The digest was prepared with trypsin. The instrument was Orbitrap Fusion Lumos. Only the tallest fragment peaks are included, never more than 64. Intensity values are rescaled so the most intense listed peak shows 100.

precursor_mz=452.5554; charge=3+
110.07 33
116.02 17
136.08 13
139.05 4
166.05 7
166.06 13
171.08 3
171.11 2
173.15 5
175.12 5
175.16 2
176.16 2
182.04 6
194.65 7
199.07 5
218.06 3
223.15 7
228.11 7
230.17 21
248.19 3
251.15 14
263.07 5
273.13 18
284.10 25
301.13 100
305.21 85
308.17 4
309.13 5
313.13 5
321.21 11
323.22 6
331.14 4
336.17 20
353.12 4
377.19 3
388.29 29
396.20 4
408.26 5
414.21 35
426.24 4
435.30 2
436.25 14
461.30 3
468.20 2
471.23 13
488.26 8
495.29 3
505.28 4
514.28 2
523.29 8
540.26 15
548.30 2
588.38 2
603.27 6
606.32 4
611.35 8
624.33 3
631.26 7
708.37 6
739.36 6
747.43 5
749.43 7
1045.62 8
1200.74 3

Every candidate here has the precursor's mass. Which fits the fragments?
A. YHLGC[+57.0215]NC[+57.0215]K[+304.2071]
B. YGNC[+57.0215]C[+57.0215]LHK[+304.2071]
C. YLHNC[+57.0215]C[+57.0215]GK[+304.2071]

Option: A; peptide: YHLGC[+57.0215]NC[+57.0215]K[+304.2071]. b and y ions matched to peaks: 5 for A, 1 for B and 2 for C.

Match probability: 98%
Labelled peaks:
y2	611.35
b2	301.13
b3	414.21
b4	471.23
b5	631.26
y3-17	708.37
b3-18	396.20
a2	273.13
a5	603.27
internal HLG	308.17
internal LGC[+57.0215]	331.14
internal HLGC[+57.0215]	468.20
imm. H	110.07
imm. Y	136.08
whole tag	305.21